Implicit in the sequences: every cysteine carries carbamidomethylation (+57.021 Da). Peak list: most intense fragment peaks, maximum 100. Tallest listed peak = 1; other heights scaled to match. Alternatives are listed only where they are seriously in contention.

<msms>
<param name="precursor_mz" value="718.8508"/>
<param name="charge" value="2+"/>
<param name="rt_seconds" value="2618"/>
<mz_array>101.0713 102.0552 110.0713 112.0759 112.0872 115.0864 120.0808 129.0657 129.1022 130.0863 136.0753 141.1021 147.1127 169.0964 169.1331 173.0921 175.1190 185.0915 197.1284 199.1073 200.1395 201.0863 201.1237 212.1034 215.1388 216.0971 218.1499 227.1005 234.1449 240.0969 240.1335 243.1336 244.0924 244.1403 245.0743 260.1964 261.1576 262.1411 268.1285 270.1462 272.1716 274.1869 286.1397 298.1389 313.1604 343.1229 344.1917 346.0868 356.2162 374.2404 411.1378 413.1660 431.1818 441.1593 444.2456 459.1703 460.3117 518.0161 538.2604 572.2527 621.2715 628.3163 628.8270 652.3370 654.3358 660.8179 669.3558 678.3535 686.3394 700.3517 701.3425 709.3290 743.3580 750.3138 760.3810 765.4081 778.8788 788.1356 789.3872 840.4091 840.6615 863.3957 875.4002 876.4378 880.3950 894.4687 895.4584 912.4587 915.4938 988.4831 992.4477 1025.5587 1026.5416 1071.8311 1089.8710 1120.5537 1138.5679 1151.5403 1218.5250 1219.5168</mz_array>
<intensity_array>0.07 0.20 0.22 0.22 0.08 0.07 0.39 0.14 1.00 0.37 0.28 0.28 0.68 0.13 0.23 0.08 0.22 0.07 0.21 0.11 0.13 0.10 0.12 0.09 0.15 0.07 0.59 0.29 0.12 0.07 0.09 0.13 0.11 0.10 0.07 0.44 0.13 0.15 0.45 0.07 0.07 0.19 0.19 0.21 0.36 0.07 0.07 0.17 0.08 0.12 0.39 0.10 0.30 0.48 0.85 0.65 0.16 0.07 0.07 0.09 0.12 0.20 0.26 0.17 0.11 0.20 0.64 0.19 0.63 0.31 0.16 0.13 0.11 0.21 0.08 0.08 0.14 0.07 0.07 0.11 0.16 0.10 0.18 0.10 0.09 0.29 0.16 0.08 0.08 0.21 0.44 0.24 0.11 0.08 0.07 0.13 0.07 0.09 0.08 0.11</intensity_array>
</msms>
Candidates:
1) EK(+27.99)YIDQEELNK (80%)
2) (+27.99)-EKYIDQEELNK (10%)
The site of the modification is ambiguous.
Marked peaks for the leading candidate:
y_1-H2O: 129.1022
y_1: 147.1127
b_2-H2O: 268.1285
y_1-NH3: 130.0863
imm Y: 136.0753
y_8: 988.4831
a_1: 102.0552
b_2: 286.1397
y_7: 875.4002
y_2: 261.1576
y_3: 374.2404
y_10 2+: 654.3358
y_6-NH3: 743.3580
y_9: 1151.5403
y_6: 760.3810
imm Q: 101.0713

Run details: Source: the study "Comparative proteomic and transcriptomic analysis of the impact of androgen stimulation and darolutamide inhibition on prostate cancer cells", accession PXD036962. The sample derives from Homo sapiens. Experimental condition: strain: VCaP; material: prostate cancer cell line. The protease here was trypsin. Fragmentation was carried out by HCD, with Q Exactive Plus as the instrument.